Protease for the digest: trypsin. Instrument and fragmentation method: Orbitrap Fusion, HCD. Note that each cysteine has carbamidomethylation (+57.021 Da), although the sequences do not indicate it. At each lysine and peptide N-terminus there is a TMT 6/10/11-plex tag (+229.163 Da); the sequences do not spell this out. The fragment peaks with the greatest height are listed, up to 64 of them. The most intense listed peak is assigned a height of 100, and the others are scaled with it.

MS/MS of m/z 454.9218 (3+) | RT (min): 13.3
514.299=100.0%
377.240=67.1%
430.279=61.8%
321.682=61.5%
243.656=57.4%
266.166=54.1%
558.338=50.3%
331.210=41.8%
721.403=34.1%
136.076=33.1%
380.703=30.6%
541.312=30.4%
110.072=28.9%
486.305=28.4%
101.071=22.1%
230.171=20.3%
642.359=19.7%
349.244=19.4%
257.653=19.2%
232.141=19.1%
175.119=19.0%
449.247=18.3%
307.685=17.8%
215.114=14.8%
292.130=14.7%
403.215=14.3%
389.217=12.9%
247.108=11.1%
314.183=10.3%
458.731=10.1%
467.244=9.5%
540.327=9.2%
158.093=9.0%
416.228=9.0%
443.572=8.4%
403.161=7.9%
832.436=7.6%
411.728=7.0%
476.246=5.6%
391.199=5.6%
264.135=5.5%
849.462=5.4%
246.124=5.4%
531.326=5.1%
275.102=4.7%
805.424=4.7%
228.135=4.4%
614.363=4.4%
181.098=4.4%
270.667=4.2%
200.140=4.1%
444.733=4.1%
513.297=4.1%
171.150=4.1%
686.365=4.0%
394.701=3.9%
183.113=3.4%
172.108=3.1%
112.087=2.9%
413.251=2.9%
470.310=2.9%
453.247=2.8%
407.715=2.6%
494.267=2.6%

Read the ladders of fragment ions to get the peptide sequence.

The precursor sits at m/z 454.9218 with charge 3+, so the neutral mass is 1361.744 Da.

y fragments, read from the C-terminus, starting with one water and one proton (19.018):
y1 175.119: +156.101 = R
y2 232.141: +57.022 = G
y3 331.210: +99.069 = V
y4 430.279: +99.069 = V
y5 558.338: +128.059 = Q
y6 721.403: +163.065 = Y
y7 849.462: +128.059 = Q
Difference between MH+ and the last y ion: 513.29 = a gap that could be F + H, after taking off the terminal +229.16

b ladder as read from the N-terminus, with a proton (1.007) as the base:
b1 377.240: +376.233 = F with the terminal +229.16
b2 514.299: +137.059 = H
b3 642.359: +128.060 = Q
b4 805.424: +163.065 = Y

FHQYQVVGR is the matched peptide, and its calculated mass is 1361.741 Da.

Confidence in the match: high, 99%
What each peak is: 101.071 imm Q, 110.072 imm H, 112.087 imm R-NH3, 136.076 imm Y, 158.093 y1-NH3, 175.119 y1, 200.140 internal-QV-CO, 215.114 y2-NH3, 228.135 internal-QV, 230.171 cleaved tag, 232.141 y2, 257.653 b2++, 264.135 internal-QY-CO, 292.130 internal-QY, 314.183 y3-NH3, 321.682 b3++, 331.210 y3, 349.244 a1, 377.240 b1, 391.199 internal-YQV, 394.701 b4-NH3++, 403.215 b4++, 413.251 y4-NH3, 430.279 y4, 449.247 precursor-NH3+++, 458.731 b5-NH3++, 467.244 b5++, 486.305 a2, 514.299 b2, 541.312 y5-NH3, 558.338 y5, 614.363 a3, 642.359 b3, 721.403 y6, 805.424 b4, 832.436 y7-NH3, 849.462 y7